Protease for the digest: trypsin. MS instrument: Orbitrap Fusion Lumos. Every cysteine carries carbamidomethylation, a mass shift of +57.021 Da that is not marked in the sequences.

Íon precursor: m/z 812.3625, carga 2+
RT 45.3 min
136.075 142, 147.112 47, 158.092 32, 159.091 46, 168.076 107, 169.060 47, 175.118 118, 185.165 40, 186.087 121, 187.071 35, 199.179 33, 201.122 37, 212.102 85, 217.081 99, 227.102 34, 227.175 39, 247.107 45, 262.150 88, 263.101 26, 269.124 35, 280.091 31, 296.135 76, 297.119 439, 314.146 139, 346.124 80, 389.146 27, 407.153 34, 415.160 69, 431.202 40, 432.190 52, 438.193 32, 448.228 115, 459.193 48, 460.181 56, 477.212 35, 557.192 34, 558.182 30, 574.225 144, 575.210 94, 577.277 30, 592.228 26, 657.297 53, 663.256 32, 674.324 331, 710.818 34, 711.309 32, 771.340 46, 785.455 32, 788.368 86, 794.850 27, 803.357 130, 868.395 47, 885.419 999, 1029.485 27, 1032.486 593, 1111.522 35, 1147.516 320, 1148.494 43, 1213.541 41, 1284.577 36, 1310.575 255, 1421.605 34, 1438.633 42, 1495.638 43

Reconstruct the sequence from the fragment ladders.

Since the precursor at m/z 812.3625 has charge 2+, its neutral mass is 1622.710 Da.

y series, read from the C-terminus, starting from water plus a proton (19.018):
y1 175.118: +156.100 = R
y2 262.150: +87.032 = S
y3 448.228: +186.078 = W
y4 577.277: +129.049 = E
y5 674.324: +97.047 = P
y6 788.368: +114.044 = N
y7 885.419: +97.051 = P
y8 1032.486: +147.067 = F
y9 1147.516: +115.030 = D
y10 1310.575: +163.059 = Y
y11 1438.633: +128.058 = Q
The whole peptide (MH+) lies 185.08 above the last y ion, matching maybe A + N, or G + Q; order not shown

Reading from the N-terminal end, the b series starts at a proton (1.007):
b2 186.087: +185.080 = maybe A + N, or G + Q; order not shown
b3 314.146: +128.059 = Q
b4 477.212: +163.066 = Y

The steps fix {185.080}QYDFPNPEWSR, where a mass stands for residues that they leave open.

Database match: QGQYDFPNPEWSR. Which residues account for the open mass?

QG accounts for the 185.080 gap (calc. 185.080).
The whole peptide comes to 1622.711 Da, against 1622.710 measured.

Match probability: 99%
Peak identities:
y1	175.118
y2	262.150
y3	448.228
y4	577.277
y5	674.324
y6	788.368
y7	885.419
y8	1032.486
y9	1147.516
y10	1310.575
y11	1438.633
b2	186.087
b3	314.146
b4	477.212
y3-NH3	431.202
y5-NH3	657.297
y6-NH3	771.340
y7-NH3	868.395
y11-NH3	1421.605
y11-H2O^2+	710.818
y11-NH3^2+	711.309
b2-H2O	168.076
b2-NH3	169.060
b3-H2O	296.135
b3-NH3	297.119
b4-H2O	459.193
b4-NH3	460.181
b5-H2O	574.225
b5-NH3	575.210
a2	158.092
p-H2O^2+	803.357
internal PN	212.102
internal PE	227.102
internal DF	263.101
internal QYD	407.153
Imm-Y	136.075
Imm-W	159.091